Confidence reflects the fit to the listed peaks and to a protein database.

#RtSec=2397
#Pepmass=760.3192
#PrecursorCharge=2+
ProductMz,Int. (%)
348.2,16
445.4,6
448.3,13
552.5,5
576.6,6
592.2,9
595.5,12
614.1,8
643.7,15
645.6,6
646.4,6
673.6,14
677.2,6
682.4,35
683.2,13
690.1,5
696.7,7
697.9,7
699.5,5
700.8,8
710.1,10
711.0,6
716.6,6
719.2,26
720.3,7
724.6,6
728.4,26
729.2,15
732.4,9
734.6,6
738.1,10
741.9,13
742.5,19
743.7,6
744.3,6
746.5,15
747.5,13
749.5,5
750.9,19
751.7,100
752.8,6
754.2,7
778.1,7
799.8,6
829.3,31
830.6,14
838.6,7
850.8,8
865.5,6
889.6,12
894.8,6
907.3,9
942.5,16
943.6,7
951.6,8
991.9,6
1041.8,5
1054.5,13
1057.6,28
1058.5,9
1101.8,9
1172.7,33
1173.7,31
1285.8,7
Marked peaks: 348.2 (b3); 445.4 (b4-H2O); 448.3 (y4); 595.5 (y5); 682.4 (y6); 683.2 (y6 iso1); 751.7 (precursor-H2O^2+); 829.3 (y7); 838.6 (b7); 942.5 (y8); 943.6 (y8 iso1); 1054.5 (b9-H2O); 1057.6 (y9); 1058.5 (y9 iso1); 1172.7 (y10); 1173.7 (y10 iso1); 1285.8 (y11)
Suggested sequence: M(ox)SIDDIM(ox)SFGDEK (prob. 99%)
Mods: oxidation on M1 and oxidation on M7
Protein match: Brahma associated protein 155 kDa (mor, Q9VF03)
Taxon: Drosophila melanogaster
Observed mass: 1518.624 Da
Residues whose order the peaks leave open: M1-S2, G10-K13

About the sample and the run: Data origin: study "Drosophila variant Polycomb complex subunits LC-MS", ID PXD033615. The biological material was derived from Drosophila melanogaster. Sample details: material: embryo nuclear extract; time: 12 to 24 h embryos; treatment: bait Jarid2; genotype: BioTAP-tagged transgenic line; method: BioTAP-XL affinity purification. Enzymatic digestion was performed using trypsin. These are CID spectra. Fragment tolerance: 0.5 m/z.